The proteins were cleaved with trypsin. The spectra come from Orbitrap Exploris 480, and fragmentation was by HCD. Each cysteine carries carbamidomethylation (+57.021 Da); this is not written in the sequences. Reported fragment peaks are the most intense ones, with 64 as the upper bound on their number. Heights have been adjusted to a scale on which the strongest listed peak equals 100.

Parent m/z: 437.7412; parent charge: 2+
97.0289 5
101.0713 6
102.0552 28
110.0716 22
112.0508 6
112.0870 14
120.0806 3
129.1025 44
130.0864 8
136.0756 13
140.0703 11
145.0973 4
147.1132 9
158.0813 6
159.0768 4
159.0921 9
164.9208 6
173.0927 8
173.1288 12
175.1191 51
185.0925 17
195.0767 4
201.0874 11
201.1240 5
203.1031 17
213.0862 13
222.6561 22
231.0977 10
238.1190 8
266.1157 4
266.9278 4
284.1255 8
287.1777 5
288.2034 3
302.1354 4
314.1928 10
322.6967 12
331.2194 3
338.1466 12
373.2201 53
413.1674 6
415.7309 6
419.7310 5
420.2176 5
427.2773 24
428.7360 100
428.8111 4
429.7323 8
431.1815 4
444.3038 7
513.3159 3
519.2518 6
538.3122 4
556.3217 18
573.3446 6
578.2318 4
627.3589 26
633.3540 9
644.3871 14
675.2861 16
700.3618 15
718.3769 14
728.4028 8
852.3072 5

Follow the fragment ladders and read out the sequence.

Precursor at m/z 437.7412 and 2+, hence neutral mass 873.468 Da.

Starting from water plus a proton (19.018), the y series reads from the C-terminus:
y1 175.1191: +156.1013 = R
y2 331.2194: +156.1003 = R
y3 444.3038: +113.0844 = L/I
y4 573.3446: +129.0408 = E
y5 644.3871: +71.0425 = A
Last y -> MH+ (whole peptide): 230.09 = a gap, perhaps E + T

b series, N-terminal end first, starting from the mass of a proton (1.007):
b2 231.0977: +230.0904 = a gap, perhaps E + T, or M + V
b3 302.1354: +71.0377 = A
b4 431.1815: +129.0461 = E
b6 700.3618: +269.1803 = a gap, perhaps L/I + R
What is left from the last b ion to MH+ less water: 156.10 = R

Partial sequence: <gap 230.0904>AELRR. L is written for L/I.

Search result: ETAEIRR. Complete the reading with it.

Gap 230.0904 -> ET (230.090)
The whole peptide comes to 873.467 Da, against 873.468 measured.

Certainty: almost certain
Annotation: y1 (175.1191), y2 (331.2194), y3 (444.3038), y4 (573.3446), y4^2 (287.1777), y5 (644.3871), y5^2 (322.6967), y6^2 (373.2201), b2 (231.0977), b3 (302.1354), b4 (431.1815), b6 (700.3618), y2-NH3 (314.1928), y3-NH3 (427.2773), y4-NH3 (556.3217), y5-NH3 (627.3589), y6-NH3 (728.4028), b2-H2O (213.0862), b3-H2O (284.1255), b4-H2O (413.1674), a1 (102.0552), a2 (203.1031), precursor-H2O^2 (428.7360), internal TA-CO (145.0973), internal TA (173.0927), internal AE (201.0874), R-NH3 immonium (112.0870)